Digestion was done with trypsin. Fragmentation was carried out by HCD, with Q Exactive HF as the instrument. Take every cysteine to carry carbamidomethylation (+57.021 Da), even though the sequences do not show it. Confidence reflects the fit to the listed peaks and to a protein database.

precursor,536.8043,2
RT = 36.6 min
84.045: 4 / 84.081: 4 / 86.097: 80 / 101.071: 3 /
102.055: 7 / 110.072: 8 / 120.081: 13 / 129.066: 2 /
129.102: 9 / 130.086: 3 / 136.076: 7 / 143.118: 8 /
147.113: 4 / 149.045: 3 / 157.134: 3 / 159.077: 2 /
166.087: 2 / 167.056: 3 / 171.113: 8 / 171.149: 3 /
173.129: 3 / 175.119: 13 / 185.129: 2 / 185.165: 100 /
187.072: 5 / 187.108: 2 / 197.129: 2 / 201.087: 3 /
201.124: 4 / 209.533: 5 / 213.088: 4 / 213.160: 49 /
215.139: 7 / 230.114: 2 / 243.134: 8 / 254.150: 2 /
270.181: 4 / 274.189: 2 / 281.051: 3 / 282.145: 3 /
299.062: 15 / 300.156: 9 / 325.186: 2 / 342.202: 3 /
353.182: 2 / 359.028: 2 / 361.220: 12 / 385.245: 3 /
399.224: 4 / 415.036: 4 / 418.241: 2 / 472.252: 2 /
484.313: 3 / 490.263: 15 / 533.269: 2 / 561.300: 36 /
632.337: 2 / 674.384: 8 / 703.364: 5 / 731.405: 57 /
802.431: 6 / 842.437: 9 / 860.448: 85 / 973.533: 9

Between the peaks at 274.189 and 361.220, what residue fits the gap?
The residue mass of serine (S) is 87.032, which matches the gap of 87.031.

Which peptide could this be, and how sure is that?
  VLEGLAESVR - 0.99

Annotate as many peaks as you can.
185.165 [a2], 860.448 [y8], 86.097 [imm L/I], 731.405 [y7], 213.160 [b2], 561.300 [y5], 490.263 [y4], 175.119 [y1], 361.220 [y3], 973.533 [y9], 300.156 [internal-LEG], 842.437 [y8-18], 243.134 [internal-LE], 674.384 [y6], 143.118 [internal-GL-28], 171.113 [internal-GL], 215.139 [internal-LE-28], 102.055 [imm E], 187.072 [internal-EG], 399.224 [b4], 84.045 [imm E-18], 282.145 [internal-LEG-18], 342.202 [b3], 201.087 [internal-AE], 157.134 [internal-LA-28], 185.129 [internal-LA], 187.108 [internal-SV], 274.189 [y2], 472.252 [y4-18], 159.077 [internal-EG-28]

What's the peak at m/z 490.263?
m/z 490.263, ion y4, the last 4 residues (ESVR), charge 1+.

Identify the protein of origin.
Phospho-2-dehydro-3-deoxyheptonate aldolase (aroG, A0AAE5ZC10), residues 341 to 350 (other genes whose proteins hold it: 1).

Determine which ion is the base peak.
m/z 185.165 is identified as a2, representing the first 2 residues (VL), charge 1+, minus CO.